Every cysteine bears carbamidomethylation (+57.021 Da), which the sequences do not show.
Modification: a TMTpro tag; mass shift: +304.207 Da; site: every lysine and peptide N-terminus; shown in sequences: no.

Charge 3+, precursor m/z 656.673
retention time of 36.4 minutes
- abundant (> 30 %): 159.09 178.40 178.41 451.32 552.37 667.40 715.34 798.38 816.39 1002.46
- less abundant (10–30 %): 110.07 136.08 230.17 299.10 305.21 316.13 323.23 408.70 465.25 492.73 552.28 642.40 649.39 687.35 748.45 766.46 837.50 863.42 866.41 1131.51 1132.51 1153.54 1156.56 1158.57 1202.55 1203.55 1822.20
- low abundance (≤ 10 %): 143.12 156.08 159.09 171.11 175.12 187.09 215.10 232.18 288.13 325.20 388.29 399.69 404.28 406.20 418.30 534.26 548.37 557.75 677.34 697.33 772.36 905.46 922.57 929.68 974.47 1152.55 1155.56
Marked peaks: immonium Y = 136.08, int(AV-CO) = 143.12, immonium W = 159.09, int(AV) = 171.11, int(VD) = 215.10, int(TW) = 288.13, intact tag = 305.21, int(WE) = 316.13, y3-H2O++ = 325.20, y1 = 451.32, b1 = 465.25, b2-H2O = 534.26, b2 = 552.28, y2 = 552.37, y3-H2O = 649.39, y3 = 667.40, a3 = 687.35, b3-H2O = 697.33, b3 = 715.34, y4-H2O = 748.45, y4 = 766.46, b4-H2O = 798.38, b4 = 816.39, y5 = 837.50, b6 = 1131.51, b7 = 1202.55, b7 iso1 = 1203.55
Match: CSYTWEAVDTK
Match confidence: 99%
Next best: -
PTMs: only the fixed ones; Theoretical neutral mass: 1966.9956 Da; Share of listed intensity explained: 58%; Backbone bonds with an ion: 9 of 10; Protein: Cation-independent mannose-6-phosphate receptor (IGF2R, P11717); Organism: Homo sapiens; Precursor neutral mass: 1966.997 Da; Peptide ends: one end was not made by the enzyme

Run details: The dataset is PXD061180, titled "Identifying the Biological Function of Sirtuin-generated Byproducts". Sample source (organism): Homo sapiens. Recorded for this sample: strain: HCT116; material: cell lysate; extract: soluble fraction after 48-58 °C heat gradient; multiplexed treatments: water control, O-acetyl-ADP-ribose, ADP-ribose, nicotinamide, NAD, AMP (1 mM each). The digesting enzyme was trypsin. Instrument: Orbitrap Fusion Lumos, HCD.